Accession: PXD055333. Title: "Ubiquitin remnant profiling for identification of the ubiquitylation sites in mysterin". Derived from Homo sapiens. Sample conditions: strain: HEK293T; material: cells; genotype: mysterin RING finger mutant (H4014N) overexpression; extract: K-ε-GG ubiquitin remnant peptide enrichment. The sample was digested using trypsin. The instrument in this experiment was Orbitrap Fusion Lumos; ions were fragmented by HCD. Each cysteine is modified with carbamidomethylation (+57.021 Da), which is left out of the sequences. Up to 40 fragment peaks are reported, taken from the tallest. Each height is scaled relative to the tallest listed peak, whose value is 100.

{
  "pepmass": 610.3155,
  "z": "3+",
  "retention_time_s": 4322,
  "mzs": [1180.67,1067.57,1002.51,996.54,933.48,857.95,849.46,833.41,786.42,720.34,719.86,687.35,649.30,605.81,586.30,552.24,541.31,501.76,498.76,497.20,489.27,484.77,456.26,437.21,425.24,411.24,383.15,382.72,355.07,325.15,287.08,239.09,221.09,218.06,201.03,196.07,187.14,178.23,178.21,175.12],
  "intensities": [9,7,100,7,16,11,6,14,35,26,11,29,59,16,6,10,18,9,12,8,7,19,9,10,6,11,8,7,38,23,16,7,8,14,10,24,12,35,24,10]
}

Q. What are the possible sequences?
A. [Gln->pyro-Glu]-QEK[GG]RPLFLAPDFDR
Confidence: 99%

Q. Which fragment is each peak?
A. 175.12 (y1 +R), 437.21 (y3 +FD), 552.24 (y4 +D), 649.30 (y5 +P), 325.15 (y5 2+), 720.34 (y6 +A), 833.41 (y7 +L), 849.46 (b6), 425.24 (b6 2+), 996.54 (b7 +F), 498.76 (b7 2+), 1180.67 (b9 +LA), 786.42 (y12-NH3 2+)